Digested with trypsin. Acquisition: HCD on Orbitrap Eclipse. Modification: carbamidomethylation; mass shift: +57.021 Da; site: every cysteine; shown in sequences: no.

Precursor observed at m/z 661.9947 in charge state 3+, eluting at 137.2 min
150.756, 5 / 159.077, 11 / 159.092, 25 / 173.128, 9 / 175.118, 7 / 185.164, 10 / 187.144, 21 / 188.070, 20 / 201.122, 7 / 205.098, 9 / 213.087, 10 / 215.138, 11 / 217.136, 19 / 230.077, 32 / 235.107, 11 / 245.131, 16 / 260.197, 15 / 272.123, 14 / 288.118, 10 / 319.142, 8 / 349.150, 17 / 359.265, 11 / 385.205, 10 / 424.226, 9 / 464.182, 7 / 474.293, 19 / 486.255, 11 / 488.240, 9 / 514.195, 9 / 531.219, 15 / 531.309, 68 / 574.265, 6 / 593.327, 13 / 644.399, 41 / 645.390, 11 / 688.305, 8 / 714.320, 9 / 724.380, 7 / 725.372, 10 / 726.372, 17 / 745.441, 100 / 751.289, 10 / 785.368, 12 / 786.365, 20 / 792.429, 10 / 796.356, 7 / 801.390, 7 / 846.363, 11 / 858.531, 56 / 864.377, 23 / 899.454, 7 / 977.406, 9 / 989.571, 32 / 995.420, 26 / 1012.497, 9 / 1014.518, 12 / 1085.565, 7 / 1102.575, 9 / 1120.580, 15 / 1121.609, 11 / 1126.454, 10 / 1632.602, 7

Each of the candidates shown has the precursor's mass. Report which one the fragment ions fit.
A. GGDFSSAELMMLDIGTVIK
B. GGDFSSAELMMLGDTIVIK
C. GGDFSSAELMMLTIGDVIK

Answer C: GGDFSSAELMMLTIGDVIK.

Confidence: 99%
Marked peaks: 260.197: y2, 359.265: y3, 474.293: y4, 531.309: y5, 644.399: y6, 745.441: y7, 858.531: y8, 989.571: y9, 230.077: b3, 464.182: b5, 751.289: b8, 864.377: b9, 995.420: b10, 1126.454: b11, 846.363: b9-H2O, 977.406: b10-H2O, 159.077: internal SA, 187.144: internal LT-CO, 215.138: internal LT, 217.136: internal LM-CO, 235.107: internal FS, 245.131: internal LM, 272.123: internal GDV, 288.118: internal SAE, 385.205: internal IGDV